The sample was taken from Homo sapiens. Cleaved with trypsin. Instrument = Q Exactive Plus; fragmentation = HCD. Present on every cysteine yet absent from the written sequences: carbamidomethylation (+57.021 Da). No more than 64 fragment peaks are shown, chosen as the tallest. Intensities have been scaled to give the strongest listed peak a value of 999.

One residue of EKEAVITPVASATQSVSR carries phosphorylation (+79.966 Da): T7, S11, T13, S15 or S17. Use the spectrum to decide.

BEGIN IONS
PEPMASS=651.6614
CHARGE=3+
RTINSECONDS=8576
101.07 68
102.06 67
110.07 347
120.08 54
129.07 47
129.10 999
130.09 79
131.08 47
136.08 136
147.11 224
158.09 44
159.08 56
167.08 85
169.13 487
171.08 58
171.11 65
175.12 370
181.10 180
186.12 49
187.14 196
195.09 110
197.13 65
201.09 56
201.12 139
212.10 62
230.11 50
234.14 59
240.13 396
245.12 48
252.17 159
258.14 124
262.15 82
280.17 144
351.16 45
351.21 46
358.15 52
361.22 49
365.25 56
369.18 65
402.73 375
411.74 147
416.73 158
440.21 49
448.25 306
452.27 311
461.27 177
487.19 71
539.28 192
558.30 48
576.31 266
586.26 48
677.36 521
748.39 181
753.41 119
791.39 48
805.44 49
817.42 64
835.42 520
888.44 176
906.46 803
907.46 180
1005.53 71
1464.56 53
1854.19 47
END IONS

Site = T7; peptide = EKEAVIT[Phospho]PVASATQSVSR. y8 at 835.42, y9 at 906.46 and y10 at 1005.53 can be explained by T7 but not by S11. The ions y6 at 677.36, y8 at 835.42 and y9 at 906.46 fit T7 and not T13. y6 at 677.36, y8 at 835.42 and y9 at 906.46: consistent with T7, not with S15.

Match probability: 99%
What each peak is:
y9 906.46
y6 677.36
y8 835.42
int. PV-CO 169.13
b2-H2O 240.13
y1 175.12
y4 448.25
y5 576.31
b5-H2O 539.28
y7 748.39
b2 258.14
b7-H3PO4 753.41
y2 262.15
y10 1005.53
Q immonium 101.07
a1 102.06
int. PV 197.13
int. AV 171.11
b3-H2O 369.18
y8-H2O 817.42
int. TQ-H2O 212.10
int. EA 201.09
int. AS 159.08
int. TQ 230.11
y3 361.22
b4-H2O 440.21
y2-NH3 245.12
y5-H2O 558.30
int. AS-CO 131.08
y1-NH3 158.09